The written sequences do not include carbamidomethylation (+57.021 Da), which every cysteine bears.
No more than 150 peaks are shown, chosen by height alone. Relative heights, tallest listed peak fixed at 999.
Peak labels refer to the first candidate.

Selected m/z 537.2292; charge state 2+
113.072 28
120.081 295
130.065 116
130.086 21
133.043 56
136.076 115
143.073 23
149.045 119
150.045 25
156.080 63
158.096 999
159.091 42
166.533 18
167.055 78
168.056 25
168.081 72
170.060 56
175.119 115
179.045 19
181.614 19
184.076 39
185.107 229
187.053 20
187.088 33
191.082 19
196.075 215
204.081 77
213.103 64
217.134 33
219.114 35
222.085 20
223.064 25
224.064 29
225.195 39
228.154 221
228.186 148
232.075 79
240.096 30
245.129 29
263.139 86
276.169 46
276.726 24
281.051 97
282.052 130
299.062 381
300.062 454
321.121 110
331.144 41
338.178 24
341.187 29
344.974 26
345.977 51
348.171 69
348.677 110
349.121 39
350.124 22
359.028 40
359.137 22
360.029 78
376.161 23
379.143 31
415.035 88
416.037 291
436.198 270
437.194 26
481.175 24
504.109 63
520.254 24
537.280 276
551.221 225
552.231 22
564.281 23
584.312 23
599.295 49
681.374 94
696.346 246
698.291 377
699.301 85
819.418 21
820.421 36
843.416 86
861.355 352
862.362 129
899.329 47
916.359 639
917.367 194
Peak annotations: 120.081 [imm. F]; 133.043 [imm. C(cam)]; 136.076 [imm. Y]; 159.091 [imm. W]; 175.119 [y1]; 185.107 [a1]; 213.103 [b1]; 276.169 [y2]; 348.171 [a2]; 376.161 [b2]; 436.198 [y3]; 551.221 [y4]; 698.291 [y5]; 699.301 [y5 isotope]; 861.355 [y6]; 862.362 [y6 isotope]; 899.329 [b6]
Best candidate: [Delta:H(2)C(2)]-WYFDCTR (75%)
Neutral mass: 1072.444 Da

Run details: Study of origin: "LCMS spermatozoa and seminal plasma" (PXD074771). Sample organism: Equus caballus. The sample: material: seminal plasma. For digestion, trypsin was used. Instrument and fragmentation method: Q Exactive HF, HCD.